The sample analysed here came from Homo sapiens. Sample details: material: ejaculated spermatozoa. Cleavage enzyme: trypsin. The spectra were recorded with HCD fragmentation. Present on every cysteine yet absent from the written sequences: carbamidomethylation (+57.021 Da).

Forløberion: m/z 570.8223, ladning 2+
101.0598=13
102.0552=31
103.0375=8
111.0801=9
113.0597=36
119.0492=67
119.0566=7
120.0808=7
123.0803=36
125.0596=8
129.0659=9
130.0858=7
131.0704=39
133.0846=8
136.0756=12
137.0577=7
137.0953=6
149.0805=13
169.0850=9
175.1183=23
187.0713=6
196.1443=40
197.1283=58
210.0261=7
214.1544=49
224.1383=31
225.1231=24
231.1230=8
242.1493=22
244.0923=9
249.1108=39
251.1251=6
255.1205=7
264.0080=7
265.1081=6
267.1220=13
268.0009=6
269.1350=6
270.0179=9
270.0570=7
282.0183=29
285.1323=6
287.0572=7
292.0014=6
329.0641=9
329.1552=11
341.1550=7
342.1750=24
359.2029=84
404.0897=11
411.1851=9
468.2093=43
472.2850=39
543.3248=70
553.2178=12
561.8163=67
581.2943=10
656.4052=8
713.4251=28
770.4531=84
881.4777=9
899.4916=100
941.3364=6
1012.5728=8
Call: QLEGGLALPSR [99%]
Modified residues: none
Calculated mass: 1139.6299 Da
Precursor mass error: +0.2 ppm
Precursor neutral mass: 1139.630 Da
Stretches of unproven order: P9-S10
Annotation:
101.0598=13 (unknown)
102.0552=31 (E immonium)
103.0375=8 (unknown)
111.0801=9 (unknown)
113.0597=36 (unknown)
119.0492=67 (unknown)
119.0566=7 (unknown)
120.0808=7 (unknown)
123.0803=36 (unknown)
125.0596=8 (unknown)
129.0659=9 (unknown)
130.0858=7 (unknown)
131.0704=39 (unknown)
133.0846=8 (unknown)
136.0756=12 (unknown)
137.0577=7 (unknown)
137.0953=6 (unknown)
149.0805=13 (unknown)
169.0850=9 (unknown)
175.1183=23 (y1)
187.0713=6 (int(EG))
196.1443=40 (unknown)
197.1283=58 (unknown)
210.0261=7 (unknown)
214.1544=49 (a2)
224.1383=31 (b2-H2O)
225.1231=24 (b2-NH3)
231.1230=8 (unknown)
242.1493=22 (b2)
244.0923=9 (int(EGG))
249.1108=39 (unknown)
251.1251=6 (unknown)
255.1205=7 (unknown)
264.0080=7 (unknown)
265.1081=6 (unknown)
267.1220=13 (unknown)
268.0009=6 (unknown)
269.1350=6 (unknown)
270.0179=9 (unknown)
270.0570=7 (unknown)
282.0183=29 (unknown)
285.1323=6 (unknown)
287.0572=7 (unknown)
292.0014=6 (unknown)
329.0641=9 (unknown)
329.1552=11 (unknown)
341.1550=7 (unknown)
342.1750=24 (y3-NH3)
359.2029=84 (y3)
404.0897=11 (unknown)
411.1851=9 (b4-NH3)
468.2093=43 (b5-NH3)
472.2850=39 (y4)
543.3248=70 (y5)
553.2178=12 (unknown)
561.8163=67 (precursor-H2O++)
581.2943=10 (b6-NH3)
656.4052=8 (y6)
713.4251=28 (y7)
770.4531=84 (y8)
881.4777=9 (y9-H2O)
899.4916=100 (y9)
941.3364=6 (unknown)
1012.5728=8 (y10)